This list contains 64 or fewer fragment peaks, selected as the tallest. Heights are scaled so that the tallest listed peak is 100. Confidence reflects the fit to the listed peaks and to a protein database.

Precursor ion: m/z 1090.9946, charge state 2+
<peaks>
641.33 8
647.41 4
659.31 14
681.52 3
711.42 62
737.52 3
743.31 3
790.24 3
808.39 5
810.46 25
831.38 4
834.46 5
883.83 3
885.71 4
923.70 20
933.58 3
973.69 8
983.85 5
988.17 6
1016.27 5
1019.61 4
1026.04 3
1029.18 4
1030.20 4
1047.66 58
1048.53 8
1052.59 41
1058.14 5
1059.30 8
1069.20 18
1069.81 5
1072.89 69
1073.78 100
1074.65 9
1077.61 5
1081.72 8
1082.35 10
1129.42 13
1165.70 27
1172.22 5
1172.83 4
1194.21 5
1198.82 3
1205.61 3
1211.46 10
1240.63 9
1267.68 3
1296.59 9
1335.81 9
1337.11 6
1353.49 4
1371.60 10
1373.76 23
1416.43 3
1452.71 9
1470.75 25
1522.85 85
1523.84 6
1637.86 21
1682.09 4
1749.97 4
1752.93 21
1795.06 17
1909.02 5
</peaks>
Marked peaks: 641.33 -> b6-H2O+; 659.31 -> b6+; 711.42 -> y5+; 810.46 -> y6+; 923.70 -> y7+; 933.58 -> y15++; 1052.59 -> y8+; 1082.35 -> parent-H2O++; 1129.42 -> b10+; 1165.70 -> y9+; 1240.63 -> b11-H2O+; 1296.59 -> y10+; 1371.60 -> b12+; 1452.71 -> b13-H2O+; 1470.75 -> b13+; 1522.85 -> y12+; 1523.84 -> y12+ M+1; 1637.86 -> y13+; 1752.93 -> y14+
Candidate peptides:
* VDTIDDPEMLELVEM(+15.99)EMR - 0.60
* VDTIDDPEMLELVEMEM(+15.99)R - 0.35
Positional isomers that this scan does not fully resolve.
Protein: Elongation factor Tu, mitochondrial (TUF1, P02992) | Protein's organism: Saccharomyces cerevisiae

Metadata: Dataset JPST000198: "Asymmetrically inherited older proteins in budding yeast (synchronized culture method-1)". The sample derives from Saccharomyces cerevisiae. Experimental condition: material: mother cells; treatment: alpha-factor synchronization; time: one cell cycle after G1 release; fraction: fraction 1. Digested with trypsin. Instrument | LTQ Orbitrap. Fragments were measured at unit resolution, so match them within 0.5 m/z.